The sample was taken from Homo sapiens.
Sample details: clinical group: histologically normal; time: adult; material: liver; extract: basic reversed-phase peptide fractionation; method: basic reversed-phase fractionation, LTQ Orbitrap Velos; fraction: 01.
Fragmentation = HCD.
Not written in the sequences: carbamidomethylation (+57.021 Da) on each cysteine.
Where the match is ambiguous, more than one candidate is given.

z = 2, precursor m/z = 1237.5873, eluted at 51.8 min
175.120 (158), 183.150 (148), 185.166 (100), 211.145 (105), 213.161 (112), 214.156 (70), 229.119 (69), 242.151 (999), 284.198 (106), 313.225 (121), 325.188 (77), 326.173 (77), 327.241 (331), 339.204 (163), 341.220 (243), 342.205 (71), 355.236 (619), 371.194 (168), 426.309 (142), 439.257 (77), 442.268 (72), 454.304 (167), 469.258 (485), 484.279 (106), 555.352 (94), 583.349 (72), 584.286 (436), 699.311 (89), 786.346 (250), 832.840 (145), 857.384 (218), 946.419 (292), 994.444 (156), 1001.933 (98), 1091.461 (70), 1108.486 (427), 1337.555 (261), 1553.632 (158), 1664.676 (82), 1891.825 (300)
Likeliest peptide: AGIIVEPIQSEGGDNHASDDFFR
Match confidence: 99%
Could also be: none found
PTMs: none
Error: +3.7 ppm
Intensity explained: 90%
Cleavages seen: 14 of 22
Source protein: 4-aminobutyrate aminotransferase, mitochondrial (ABAT, P80404)
Residues: 288-310
Protein's organism: Homo sapiens
Observed mass: 2473.160 Da
Order not shown by the fragments: A1-I3, P7-Q9, S10-E11, G12-D14
Ion assignments: [(175.120, "y(1)"), (183.150, "internal PI-CO"), (185.166, "internal IV-CO"), (211.145, "internal PI"), (213.161, "internal IV"), (214.156, "a(3)"), (229.119, "internal VE"), (242.151, "b(3)"), (284.198, "internal GII"), (326.173, "internal VEP"), (327.241, "a(4)"), (339.204, "internal PIQ"), (342.205, "internal IVE"), (355.236, "b(4)"), (426.309, "a(5)"), (439.257, "internal IVEP"), (454.304, "b(5)"), (469.258, "y(3)"), (555.352, "a(6)"), (583.349, "b(6)"), (584.286, "y(4)"), (699.311, "y(5)"), (786.346, "y(6)"), (832.840, "y(15)-NH3^2+"), (857.384, "y(7)"), (946.419, "y(17)^2+"), (994.444, "y(8)"), (1001.933, "y(18)-H2O^2+"), (1091.461, "y(9)-NH3"), (1108.486, "y(9)"), (1337.555, "y(12)"), (1553.632, "y(14)"), (1664.676, "y(15)-NH3"), (1891.825, "y(17)")]